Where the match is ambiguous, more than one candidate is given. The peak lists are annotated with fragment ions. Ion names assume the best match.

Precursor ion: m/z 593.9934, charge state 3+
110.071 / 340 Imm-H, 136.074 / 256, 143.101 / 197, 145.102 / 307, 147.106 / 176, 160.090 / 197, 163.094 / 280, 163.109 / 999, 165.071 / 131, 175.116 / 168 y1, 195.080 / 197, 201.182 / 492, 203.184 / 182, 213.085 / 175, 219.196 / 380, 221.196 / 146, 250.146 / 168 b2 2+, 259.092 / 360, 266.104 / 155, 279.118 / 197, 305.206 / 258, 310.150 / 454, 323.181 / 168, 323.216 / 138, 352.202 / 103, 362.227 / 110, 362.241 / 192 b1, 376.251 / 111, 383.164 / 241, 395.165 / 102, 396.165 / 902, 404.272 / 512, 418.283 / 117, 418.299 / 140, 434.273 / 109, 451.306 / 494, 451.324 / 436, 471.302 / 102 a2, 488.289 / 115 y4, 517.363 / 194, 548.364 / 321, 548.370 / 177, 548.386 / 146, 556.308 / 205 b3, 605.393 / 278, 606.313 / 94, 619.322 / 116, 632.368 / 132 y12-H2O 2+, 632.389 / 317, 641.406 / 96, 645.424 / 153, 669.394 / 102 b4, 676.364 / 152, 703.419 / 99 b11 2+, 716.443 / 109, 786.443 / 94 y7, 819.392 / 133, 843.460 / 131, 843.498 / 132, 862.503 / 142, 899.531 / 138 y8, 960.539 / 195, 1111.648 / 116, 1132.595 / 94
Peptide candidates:
  [iTRAQ8plex]-GHGIPDLNLAIAER (90%)
Formula: C71[13C]7H130N23[15N]O23; Precursor mass error: -20.3 ppm; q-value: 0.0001; Observed mass: 1778.958 Da; Residues the ladder does not order: P5-D6, N8-A10, A12-E13

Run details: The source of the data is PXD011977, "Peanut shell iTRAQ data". The analysed material came from Arachis hypogaea. Experimental condition: run type: fraction series; material: shell; extract: high-pH reversed-phase peptide fraction; itraq channels: mixed treatment conditions. For digestion, trypsin was used. What were the spectra measured on? TripleTOF 5600.